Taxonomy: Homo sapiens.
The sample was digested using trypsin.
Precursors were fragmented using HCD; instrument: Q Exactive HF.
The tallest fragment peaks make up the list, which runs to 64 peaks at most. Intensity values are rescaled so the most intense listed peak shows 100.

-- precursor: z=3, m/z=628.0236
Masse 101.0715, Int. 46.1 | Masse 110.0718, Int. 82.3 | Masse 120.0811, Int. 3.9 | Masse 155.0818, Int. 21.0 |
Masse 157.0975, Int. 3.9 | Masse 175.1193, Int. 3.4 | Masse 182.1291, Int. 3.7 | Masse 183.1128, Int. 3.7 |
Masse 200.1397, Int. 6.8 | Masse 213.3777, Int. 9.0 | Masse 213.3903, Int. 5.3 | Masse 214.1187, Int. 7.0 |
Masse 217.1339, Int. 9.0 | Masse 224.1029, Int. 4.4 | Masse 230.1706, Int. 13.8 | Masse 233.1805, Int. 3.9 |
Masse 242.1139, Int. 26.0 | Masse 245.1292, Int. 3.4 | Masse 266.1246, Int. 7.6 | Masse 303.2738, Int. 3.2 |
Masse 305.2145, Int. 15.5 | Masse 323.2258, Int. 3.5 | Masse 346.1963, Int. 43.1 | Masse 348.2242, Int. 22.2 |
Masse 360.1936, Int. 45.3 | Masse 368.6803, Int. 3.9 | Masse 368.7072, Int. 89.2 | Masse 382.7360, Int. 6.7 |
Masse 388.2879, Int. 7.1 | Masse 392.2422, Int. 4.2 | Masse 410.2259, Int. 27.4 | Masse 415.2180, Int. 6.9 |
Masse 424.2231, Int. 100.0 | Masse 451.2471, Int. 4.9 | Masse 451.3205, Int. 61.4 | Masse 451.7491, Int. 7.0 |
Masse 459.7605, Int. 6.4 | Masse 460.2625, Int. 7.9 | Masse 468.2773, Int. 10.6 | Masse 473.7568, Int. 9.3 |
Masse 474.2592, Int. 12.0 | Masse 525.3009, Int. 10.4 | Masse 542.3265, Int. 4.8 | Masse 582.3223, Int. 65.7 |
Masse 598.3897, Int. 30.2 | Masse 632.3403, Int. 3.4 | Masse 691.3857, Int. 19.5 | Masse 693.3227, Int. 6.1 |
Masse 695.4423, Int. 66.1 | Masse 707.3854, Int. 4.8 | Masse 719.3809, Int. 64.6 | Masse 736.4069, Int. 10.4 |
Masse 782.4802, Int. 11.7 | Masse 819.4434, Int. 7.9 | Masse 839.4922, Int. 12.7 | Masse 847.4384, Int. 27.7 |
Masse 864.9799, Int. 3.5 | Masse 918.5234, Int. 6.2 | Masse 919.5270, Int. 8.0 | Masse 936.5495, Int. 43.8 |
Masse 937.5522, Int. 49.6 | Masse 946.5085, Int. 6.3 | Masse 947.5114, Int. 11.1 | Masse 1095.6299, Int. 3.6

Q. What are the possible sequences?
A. {"(tmtpro)-YGGHQVPGSPFK(tmtpro)": "99%"}

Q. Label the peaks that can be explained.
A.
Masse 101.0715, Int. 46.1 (immonium Q) | Masse 110.0718, Int. 82.3 (immonium H) | Masse 120.0811, Int. 3.9 (immonium F) | Masse 155.0818, Int. 21.0 (int. PG) |
Masse 157.0975, Int. 3.9 (unassigned) | Masse 175.1193, Int. 3.4 (unassigned) | Masse 182.1291, Int. 3.7 (unassigned) | Masse 183.1128, Int. 3.7 (unassigned) |
Masse 200.1397, Int. 6.8 (unassigned) | Masse 213.3777, Int. 9.0 (unassigned) | Masse 213.3903, Int. 5.3 (unassigned) | Masse 214.1187, Int. 7.0 (unassigned) |
Masse 217.1339, Int. 9.0 (int. PF-28) | Masse 224.1029, Int. 4.4 (int. PGS-18) | Masse 230.1706, Int. 13.8 (unassigned) | Masse 233.1805, Int. 3.9 (unassigned) |
Masse 242.1139, Int. 26.0 (int. PGS) | Masse 245.1292, Int. 3.4 (int. PF) | Masse 266.1246, Int. 7.6 (int. HQ) | Masse 303.2738, Int. 3.2 (unassigned) |
Masse 305.2145, Int. 15.5 (intact tag) | Masse 323.2258, Int. 3.5 (unassigned) | Masse 346.1963, Int. 43.1 (unassigned) | Masse 348.2242, Int. 22.2 (y3^2) |
Masse 360.1936, Int. 45.3 (b4^2) | Masse 368.6803, Int. 3.9 (unassigned) | Masse 368.7072, Int. 89.2 (unassigned) | Masse 382.7360, Int. 6.7 (y4-18^2) |
Masse 388.2879, Int. 7.1 (unassigned) | Masse 392.2422, Int. 4.2 (unassigned) | Masse 410.2259, Int. 27.4 (unassigned) | Masse 415.2180, Int. 6.9 (b5-18^2) |
Masse 424.2231, Int. 100.0 (b5^2) | Masse 451.2471, Int. 4.9 (unassigned) | Masse 451.3205, Int. 61.4 (y1) | Masse 451.7491, Int. 7.0 (unassigned) |
Masse 459.7605, Int. 6.4 (unassigned) | Masse 460.2625, Int. 7.9 (y6-17^2) | Masse 468.2773, Int. 10.6 (b1) | Masse 473.7568, Int. 9.3 (b6^2) |
Masse 474.2592, Int. 12.0 (unassigned) | Masse 525.3009, Int. 10.4 (b2) | Masse 542.3265, Int. 4.8 (unassigned) | Masse 582.3223, Int. 65.7 (b3) |
Masse 598.3897, Int. 30.2 (y2) | Masse 632.3403, Int. 3.4 (unassigned) | Masse 691.3857, Int. 19.5 (a4) | Masse 693.3227, Int. 6.1 (unassigned) |
Masse 695.4423, Int. 66.1 (y3) | Masse 707.3854, Int. 4.8 (unassigned) | Masse 719.3809, Int. 64.6 (b4) | Masse 736.4069, Int. 10.4 (unassigned) |
Masse 782.4802, Int. 11.7 (y4) | Masse 819.4434, Int. 7.9 (a5) | Masse 839.4922, Int. 12.7 (y5) | Masse 847.4384, Int. 27.7 (b5) |
Masse 864.9799, Int. 3.5 (unassigned) | Masse 918.5234, Int. 6.2 (unassigned) | Masse 919.5270, Int. 8.0 (y6-17) | Masse 936.5495, Int. 43.8 (y6) |
Masse 937.5522, Int. 49.6 (y6 iso1) | Masse 946.5085, Int. 6.3 (b6) | Masse 947.5114, Int. 11.1 (unassigned) | Masse 1095.6299, Int. 3.6 (unassigned)

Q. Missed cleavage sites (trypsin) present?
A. Zero missed sites.

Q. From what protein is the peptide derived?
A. Filamin-A (FLNA, P21333), residues 1428 to 1439.

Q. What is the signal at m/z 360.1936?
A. You are looking at b4^2 at m/z 360.1936, which corresponds to the first 4 residues (YGGH), charge 2+.

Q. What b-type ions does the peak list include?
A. b1, b2, b3, b4, b5 and b6.